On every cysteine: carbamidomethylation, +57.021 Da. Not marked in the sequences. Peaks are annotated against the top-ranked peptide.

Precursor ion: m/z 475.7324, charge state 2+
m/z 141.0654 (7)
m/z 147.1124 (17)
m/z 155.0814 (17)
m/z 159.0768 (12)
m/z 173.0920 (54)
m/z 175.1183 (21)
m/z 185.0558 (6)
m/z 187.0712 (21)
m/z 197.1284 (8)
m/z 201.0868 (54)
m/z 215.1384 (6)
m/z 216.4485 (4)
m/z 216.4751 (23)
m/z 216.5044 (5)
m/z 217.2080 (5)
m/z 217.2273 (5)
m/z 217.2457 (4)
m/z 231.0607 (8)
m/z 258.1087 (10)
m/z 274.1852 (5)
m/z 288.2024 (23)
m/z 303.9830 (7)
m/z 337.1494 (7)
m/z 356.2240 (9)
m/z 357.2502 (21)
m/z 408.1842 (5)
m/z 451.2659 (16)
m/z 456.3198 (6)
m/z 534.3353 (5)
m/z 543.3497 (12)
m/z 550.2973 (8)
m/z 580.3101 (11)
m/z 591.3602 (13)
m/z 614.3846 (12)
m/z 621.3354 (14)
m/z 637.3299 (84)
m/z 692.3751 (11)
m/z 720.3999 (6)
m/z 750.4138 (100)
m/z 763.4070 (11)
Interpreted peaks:
m/z 175.12: y1
m/z 591.36: y5
m/z 231.06: b2
m/z 720.40: y6
m/z 534.34: y4
m/z 274.19: y2
Best candidate: DDEGFIVR (90%)
Modifications: none
Formula: C41H63N11O15
Calculated mass: 949.4505 Da
Precursor error: -0.3 ppm
Share of listed intensity explained: 9%
Organism: Bos taurus
Measured neutral mass: 949.450 Da
Order not fixed by the main ion series: F5-I6

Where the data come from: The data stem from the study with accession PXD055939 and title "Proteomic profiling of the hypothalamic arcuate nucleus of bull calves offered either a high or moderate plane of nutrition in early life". The sample was sourced from Bos taurus. Tissue homogenised with beads, protein extracted and digested with the PreOmics iST kit; peptides in 3% acetonitrile/0.1% formic acid analysed by label-free nanoLC-MS/MS on an M-Class UPLC coupled to a Q Exactive HF-X; MaxQuant/Andromeda search. Sample conditions: material: hypothalamic arcuate nucleus. Enzyme: trypsin. Which fragmentation method? HCD.